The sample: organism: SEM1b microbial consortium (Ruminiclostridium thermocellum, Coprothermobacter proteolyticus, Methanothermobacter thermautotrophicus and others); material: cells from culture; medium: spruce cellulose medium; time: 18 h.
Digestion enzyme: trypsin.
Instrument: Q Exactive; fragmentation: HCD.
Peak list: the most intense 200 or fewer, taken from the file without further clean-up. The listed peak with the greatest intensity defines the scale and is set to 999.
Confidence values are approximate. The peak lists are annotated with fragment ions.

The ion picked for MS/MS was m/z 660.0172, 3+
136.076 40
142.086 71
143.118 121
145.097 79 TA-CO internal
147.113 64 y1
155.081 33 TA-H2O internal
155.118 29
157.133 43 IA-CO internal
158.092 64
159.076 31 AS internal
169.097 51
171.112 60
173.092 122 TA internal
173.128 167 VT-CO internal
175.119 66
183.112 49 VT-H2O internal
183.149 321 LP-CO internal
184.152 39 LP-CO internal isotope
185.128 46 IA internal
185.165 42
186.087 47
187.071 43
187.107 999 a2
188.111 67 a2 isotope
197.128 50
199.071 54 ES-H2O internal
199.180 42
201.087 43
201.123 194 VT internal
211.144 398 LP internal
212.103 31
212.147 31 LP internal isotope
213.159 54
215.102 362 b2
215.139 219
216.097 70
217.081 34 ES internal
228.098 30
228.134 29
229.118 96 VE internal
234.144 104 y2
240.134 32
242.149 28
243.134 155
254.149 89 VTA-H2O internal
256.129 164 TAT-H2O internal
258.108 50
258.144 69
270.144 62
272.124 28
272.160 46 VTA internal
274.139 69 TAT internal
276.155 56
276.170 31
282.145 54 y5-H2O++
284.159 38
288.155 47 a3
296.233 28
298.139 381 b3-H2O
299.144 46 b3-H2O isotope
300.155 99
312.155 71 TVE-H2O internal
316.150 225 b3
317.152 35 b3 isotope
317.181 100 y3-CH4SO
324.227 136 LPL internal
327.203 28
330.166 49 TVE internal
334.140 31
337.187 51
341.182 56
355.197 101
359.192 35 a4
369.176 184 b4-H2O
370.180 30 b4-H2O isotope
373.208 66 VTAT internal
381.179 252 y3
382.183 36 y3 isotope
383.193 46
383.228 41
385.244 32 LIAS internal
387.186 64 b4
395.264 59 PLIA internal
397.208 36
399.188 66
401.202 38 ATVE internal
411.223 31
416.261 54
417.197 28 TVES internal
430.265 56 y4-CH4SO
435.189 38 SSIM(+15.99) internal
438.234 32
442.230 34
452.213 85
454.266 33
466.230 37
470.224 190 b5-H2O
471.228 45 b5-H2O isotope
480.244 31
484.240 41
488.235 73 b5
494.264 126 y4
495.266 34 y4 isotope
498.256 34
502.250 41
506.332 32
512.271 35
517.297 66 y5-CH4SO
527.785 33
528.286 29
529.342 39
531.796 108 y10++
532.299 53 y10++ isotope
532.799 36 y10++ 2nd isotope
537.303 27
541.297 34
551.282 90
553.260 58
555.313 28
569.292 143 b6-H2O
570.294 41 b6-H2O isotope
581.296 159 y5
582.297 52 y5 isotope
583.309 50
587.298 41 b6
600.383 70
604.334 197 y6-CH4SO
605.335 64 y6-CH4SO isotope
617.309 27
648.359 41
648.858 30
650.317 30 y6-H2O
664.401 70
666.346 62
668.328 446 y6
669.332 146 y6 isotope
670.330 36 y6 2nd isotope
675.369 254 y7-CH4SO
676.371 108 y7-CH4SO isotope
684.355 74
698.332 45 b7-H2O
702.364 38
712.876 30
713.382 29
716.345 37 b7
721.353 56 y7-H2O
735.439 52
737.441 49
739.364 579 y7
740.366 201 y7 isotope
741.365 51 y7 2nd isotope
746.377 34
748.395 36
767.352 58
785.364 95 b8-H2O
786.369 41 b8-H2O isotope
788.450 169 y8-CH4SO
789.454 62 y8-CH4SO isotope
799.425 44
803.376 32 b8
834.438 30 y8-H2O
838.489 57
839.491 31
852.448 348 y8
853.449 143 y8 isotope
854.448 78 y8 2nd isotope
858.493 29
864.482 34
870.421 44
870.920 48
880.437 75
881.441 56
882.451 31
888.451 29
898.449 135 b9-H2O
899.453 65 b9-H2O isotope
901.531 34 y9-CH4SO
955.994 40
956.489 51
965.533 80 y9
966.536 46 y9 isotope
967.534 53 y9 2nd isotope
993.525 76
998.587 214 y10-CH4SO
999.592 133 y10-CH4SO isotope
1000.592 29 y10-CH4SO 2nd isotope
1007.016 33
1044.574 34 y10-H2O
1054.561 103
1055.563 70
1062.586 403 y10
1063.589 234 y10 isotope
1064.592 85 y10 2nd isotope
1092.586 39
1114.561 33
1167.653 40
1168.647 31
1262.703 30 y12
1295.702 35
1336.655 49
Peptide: DVTATVESLPLIASSIM(+15.99)SK, 99%
Mods: oxidation on M17
Formula: C85H148N20O31S
Backbone bonds with an ion: 17 of 18
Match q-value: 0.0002
Neutral mass: 1977.030 Da
Order not fixed by the main ion series: D1-V2